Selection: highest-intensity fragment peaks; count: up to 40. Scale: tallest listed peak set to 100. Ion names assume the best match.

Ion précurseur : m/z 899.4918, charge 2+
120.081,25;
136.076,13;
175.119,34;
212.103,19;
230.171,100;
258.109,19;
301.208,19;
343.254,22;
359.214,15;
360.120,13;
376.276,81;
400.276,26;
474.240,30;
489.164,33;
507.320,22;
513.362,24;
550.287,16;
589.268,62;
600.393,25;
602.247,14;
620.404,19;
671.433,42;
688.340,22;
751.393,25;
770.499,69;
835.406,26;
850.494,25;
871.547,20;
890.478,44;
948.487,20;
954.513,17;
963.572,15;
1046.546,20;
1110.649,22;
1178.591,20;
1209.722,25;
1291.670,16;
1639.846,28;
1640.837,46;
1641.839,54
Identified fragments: y1 at 376.28 | y2 at 507.32 | y3 at 620.40 | y5 at 850.49 | y6 at 963.57 | y7 at 1110.65 | y8 at 1209.72 | b1 at 359.21 | b2 at 474.24 | b3 at 589.27 | b4 at 688.34 | b5 at 835.41 | b6 at 948.49 | b8 at 1178.59 | b9 at 1291.67 | precursor-H2O++ at 890.48 | imm. F at 120.08 | intact tag at 230.17
Putative IDs:
1. [TMT6plex]-EDDVFLTELMK[TMT6plex] | high
Modifications: a TMT 6/10/11-plex tag on the N-terminus and a TMT 6/10/11-plex tag on K11
Calculated monoisotopic mass: 1796.9636 Da
Mass error: +3.0 ppm
Bond coverage: 9 of 10
Measured neutral mass: 1796.969 Da

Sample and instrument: The specimen is from Rattus norvegicus. Sample conditions: material: adenohypophysis; multiplexed conditions: negative control and GnRH (gonadorelin) treated. Peptides were generated by digestion with trypsin. Tandem mass spectra were obtained on Q Exactive HF by means of HCD fragmentation.